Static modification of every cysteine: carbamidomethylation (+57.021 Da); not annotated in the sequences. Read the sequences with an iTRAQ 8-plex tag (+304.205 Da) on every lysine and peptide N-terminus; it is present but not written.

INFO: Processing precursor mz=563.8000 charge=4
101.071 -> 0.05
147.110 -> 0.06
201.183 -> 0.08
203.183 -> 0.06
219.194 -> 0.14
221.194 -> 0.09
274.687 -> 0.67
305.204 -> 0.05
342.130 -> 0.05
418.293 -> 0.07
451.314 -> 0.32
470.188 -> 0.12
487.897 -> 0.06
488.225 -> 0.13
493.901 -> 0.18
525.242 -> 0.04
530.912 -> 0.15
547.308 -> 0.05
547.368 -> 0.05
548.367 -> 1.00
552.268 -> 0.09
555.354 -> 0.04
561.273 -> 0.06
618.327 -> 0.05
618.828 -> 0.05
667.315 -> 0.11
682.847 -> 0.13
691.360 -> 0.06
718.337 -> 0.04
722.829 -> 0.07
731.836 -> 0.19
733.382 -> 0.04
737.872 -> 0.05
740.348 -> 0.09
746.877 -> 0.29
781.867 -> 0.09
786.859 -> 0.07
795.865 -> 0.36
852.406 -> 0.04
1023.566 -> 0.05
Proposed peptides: no peptide assigned
Measured neutral mass: 2251.171 Da

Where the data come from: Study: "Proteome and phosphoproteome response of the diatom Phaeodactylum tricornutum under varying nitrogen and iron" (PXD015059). Derived from Phaeodactylum tricornutum. Conditions of this sample: material: cells; fraction: fraction 2. The spectra were recorded on LTQ Orbitrap Velos.